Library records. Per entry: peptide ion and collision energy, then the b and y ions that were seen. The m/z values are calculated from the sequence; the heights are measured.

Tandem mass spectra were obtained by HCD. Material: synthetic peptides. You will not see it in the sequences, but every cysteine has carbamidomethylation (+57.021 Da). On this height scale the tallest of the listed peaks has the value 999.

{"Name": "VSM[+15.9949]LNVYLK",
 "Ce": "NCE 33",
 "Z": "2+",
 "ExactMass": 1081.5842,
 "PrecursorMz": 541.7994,
 "mz_values": [147.113,187.108,260.197,334.143,423.260,447.227,448.749,492.265,522.329,561.270,636.372,660.339,749.456,896.491,983.523],
 "intensity_values": [519,300,340,90,569,20,110,170,240,180,589,90,999,330,559],
 "ion": ["y1","b2","y2","b3","y3","b4","y7^2+","y8^2+","y4","b5","y5","b6","y6","y7","y8"]}

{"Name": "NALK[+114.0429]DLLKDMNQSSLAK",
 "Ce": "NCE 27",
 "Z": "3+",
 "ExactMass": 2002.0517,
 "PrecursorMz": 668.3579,
 "mz_values": [147.113,186.087,218.150,299.171,505.298,541.309,561.285,563.317,617.827,633.357,656.336,674.369,731.882,747.400,836.920,852.951,878.440,882.504,909.493,945.012,993.467,1121.562],
 "intensity_values": [150,260,70,150,60,50,140,60,100,60,50,140,509,180,60,709,120,80,999,230,200,80],
 "ion": ["y1","b2","y2","b3","y5","b4","y10^2+","b9^2+","y11^2+","y6","b5","y12^2+","y13^2+","y7","b14^2+","y14^2+","y8","b7","y15^2+","y16^2+","y9","y10"]}

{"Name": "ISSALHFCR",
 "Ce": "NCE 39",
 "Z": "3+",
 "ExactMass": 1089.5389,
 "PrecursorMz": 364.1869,
 "mz_values": [175.119,201.123,310.142,335.150,366.684,482.218,619.277,732.361,803.398,890.430],
 "intensity_values": [480,40,619,290,40,999,699,220,90,10],
 "ion": ["y1","b2","y4^2+","y2","y5^2+","y3","y4","y5","y6","y7"]}

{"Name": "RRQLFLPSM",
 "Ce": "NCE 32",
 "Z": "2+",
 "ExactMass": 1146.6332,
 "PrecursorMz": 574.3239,
 "mz_values": [150.058,237.090,334.143,351.214,407.756,456.282,499.798,814.505],
 "intensity_values": [143,285,999,143,285,143,285,143],
 "ion": ["y1","y2","y3","b5^2+","b6^2+","b7^2+","b8^2+","b6"]}

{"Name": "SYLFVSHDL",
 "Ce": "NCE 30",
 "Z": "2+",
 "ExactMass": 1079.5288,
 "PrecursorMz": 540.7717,
 "mz_values": [251.103,364.187,415.724,471.220,511.255,570.288,610.324,717.357,830.441,993.504],
 "intensity_values": [999,170,50,579,30,270,10,509,619,20],
 "ion": ["b2","b3","y7^2+","y4","b4","y5","b5","y6","y7","y8"]}

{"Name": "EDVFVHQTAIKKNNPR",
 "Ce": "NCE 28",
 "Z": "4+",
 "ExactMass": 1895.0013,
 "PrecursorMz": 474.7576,
 "mz_values": [245.077,272.172,314.680,378.727,435.269,436.249,466.258,469.272,470.788,500.258,518.295,521.312,551.318,585.341,589.660,628.353,653.871,703.405,756.448,776.939],
 "intensity_values": [30,10,30,40,40,490,10,539,40,50,999,70,190,130,80,50,180,50,20,20],
 "ion": ["b2","y2","y5^2+","y6^2+","y7^2+","y11^3+","b12^3+","y12^3+","y8^2+","y4","y13^3+","y9^2+","y14^3+","y10^2+","y15^3+","y5","y11^2+","y12^2+","y6","y13^2+"]}

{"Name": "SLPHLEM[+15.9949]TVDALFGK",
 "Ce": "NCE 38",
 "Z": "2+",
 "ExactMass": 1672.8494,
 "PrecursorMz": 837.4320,
 "mz_values": [147.113,201.123,204.134,298.176,351.203,435.235,464.287,535.324,548.319,650.351,677.362,688.848,737.374,749.419,824.397,850.467,925.445,997.502,1139.540,1210.577,1239.629],
 "intensity_values": [370,300,969,100,999,270,210,300,130,160,150,110,100,110,140,90,50,40,120,60,50],
 "ion": ["y1","b2","y2","b3","y3","b4","y4","y5","b5","y6","b6","y12^2+","y13^2+","y7","b7","y8","b8","y9","b10","b11","y11"]}

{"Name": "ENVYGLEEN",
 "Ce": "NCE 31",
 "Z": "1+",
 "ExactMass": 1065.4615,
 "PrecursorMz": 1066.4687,
 "mz_values": [133.061,244.093,343.161,391.146,563.246,676.330,724.315],
 "intensity_values": [220,999,789,200,190,240,200],
 "ion": ["y1","b2","b3","y3","b5","b6","y6"]}

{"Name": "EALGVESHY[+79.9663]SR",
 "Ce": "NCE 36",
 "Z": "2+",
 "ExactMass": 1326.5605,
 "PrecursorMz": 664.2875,
 "mz_values": [175.119,201.087,262.151,365.139,371.193,429.661,479.195,505.181,507.706,564.248,599.766,642.240,686.336,729.272,858.314,957.383,1014.404,1127.488],
 "intensity_values": [280,679,130,200,170,140,230,330,509,270,30,440,80,999,629,280,909,180],
 "ion": ["y1","b2","y2","y5^2+","b4","y6^2+","y7^2+","y3","y8^2+","y9^2+","y10^2+","y4","b7","y5","y6","y7","y8","y9"]}

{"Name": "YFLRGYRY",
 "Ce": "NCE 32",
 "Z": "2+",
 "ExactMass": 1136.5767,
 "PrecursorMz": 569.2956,
 "mz_values": [182.081,311.139,478.759,487.764,558.267,580.324,800.409],
 "intensity_values": [50,60,60,999,60,20,20],
 "ion": ["y1","b2","b7^2+","y7^2+","y4","b4","b6"]}

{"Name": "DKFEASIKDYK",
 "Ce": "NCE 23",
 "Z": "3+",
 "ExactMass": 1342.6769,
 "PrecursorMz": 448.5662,
 "mz_values": [147.113,244.129,310.176,333.695,377.211,391.198,412.729,425.203,460.248,477.251,517.761,520.240,550.785,553.298,591.277,599.293,678.309,753.414,791.393,824.451],
 "intensity_values": [50,70,709,10,10,20,70,20,60,30,999,30,320,40,20,20,30,10,80,20],
 "ion": ["y1","b2","y2","y5^2+","y6^2+","b3","y7^2+","y3","b8^2+","y8^2+","b9^2+","b4","y9^2+","y4","b5","b10^2+","b6","y6","b7","y7"]}